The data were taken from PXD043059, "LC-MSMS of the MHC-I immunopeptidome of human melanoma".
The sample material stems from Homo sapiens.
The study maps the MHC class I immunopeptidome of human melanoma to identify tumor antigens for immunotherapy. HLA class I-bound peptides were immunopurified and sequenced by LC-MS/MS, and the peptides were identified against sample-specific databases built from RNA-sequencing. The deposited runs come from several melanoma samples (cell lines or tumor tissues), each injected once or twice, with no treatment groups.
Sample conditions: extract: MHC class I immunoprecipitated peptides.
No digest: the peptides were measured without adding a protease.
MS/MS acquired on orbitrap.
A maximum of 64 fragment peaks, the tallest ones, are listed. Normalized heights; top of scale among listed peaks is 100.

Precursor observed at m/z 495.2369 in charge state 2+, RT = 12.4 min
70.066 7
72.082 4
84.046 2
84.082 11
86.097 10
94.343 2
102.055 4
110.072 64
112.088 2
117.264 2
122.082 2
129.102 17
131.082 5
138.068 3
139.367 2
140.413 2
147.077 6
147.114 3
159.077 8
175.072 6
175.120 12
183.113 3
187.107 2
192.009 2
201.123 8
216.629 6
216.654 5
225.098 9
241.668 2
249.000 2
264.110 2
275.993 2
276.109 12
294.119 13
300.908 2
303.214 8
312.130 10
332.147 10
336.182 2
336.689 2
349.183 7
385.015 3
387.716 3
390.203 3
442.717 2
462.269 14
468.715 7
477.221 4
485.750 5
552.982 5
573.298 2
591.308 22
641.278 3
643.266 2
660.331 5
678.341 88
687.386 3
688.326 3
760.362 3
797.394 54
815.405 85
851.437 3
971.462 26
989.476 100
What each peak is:
175.120,y1 +R
349.183,y3 +SS
462.269,y4 +I
591.308,y5 +E
678.341,y6 +S
815.405,y7 +H
175.072,b2 +SS
312.130,b3 +H
641.278,b6 +SEI
573.298,y5-H2O
660.331,y6-H2O
797.394,y7-H2O
442.717,y8-H2O^2
294.119,b3-H2O
147.077,a2
183.113,internal-IS-H2O
201.123,internal-IS
225.098,internal-SH
84.046,immonium E-H2O
86.097,immonium L/I
102.055,immonium E
110.072,immonium H
112.088,immonium R-NH3
Assignment: SSHSEISSR
Estimated confidence: firm, 99%
Mods: none
Theoretical neutral mass: 988.4574 Da
Protein match: Rap guanine nucleotide exchange factor 6 (RAPGEF6, Q8TEU7)
Protein positions: 1264-1272
Taxon: Homo sapiens